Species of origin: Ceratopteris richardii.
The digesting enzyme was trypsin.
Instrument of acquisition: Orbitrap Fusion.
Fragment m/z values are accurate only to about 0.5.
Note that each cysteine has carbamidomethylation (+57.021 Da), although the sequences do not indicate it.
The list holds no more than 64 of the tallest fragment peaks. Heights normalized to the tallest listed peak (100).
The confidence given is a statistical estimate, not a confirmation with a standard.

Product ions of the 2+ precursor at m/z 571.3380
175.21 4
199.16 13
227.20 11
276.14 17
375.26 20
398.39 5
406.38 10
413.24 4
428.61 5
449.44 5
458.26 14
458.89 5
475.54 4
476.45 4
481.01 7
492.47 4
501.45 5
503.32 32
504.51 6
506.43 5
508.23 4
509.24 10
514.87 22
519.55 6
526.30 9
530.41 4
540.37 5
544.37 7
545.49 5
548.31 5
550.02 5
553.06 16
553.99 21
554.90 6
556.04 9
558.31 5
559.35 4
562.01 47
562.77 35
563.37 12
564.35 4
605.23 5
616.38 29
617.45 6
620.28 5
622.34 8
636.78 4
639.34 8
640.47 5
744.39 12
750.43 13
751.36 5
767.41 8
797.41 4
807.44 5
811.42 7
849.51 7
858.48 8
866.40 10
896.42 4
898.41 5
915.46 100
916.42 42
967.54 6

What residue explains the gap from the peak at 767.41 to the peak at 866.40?
The gap comes to 98.99. The residue that fits is valine (V), residue mass 99.07.

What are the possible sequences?
LLGNQLQVTR
Confidence in the match: 99%

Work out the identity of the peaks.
[(175.21, "y1+"), (199.16, "a2+"), (227.20, "b2+"), (276.14, "y2+"), (375.26, "y3+"), (458.26, "y8++"), (503.32, "y4+"), (504.51, "y4+ isotope"), (508.23, "b5-H2O+"), (509.24, "b5-NH3+"), (514.87, "y9++"), (526.30, "b5+"), (562.01, "precursor-H2O++"), (616.38, "y5+"), (617.45, "y5+ isotope"), (622.34, "b6-NH3+"), (639.34, "b6+"), (640.47, "b6+ isotope"), (744.39, "y6+"), (750.43, "b7-NH3+"), (751.36, "b7-NH3+ isotope"), (767.41, "b7+"), (849.51, "b8-NH3+"), (858.48, "y7+"), (866.40, "b8+"), (898.41, "y8-NH3+"), (915.46, "y8+"), (916.42, "y8+ isotope"), (967.54, "b9+")]

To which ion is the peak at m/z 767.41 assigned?
The identity of the m/z 767.41 peak is b7+: the first 7 residues (LLGNQLQ), charge 1+.

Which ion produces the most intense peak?
The identity of the m/z 915.46 peak is y8+: the last 8 residues (GNQLQVTR), charge 1+.

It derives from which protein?
Amine oxidase domain-containing protein (KP509_30G068700, A0A8T2R5S4), residues 356 to 365.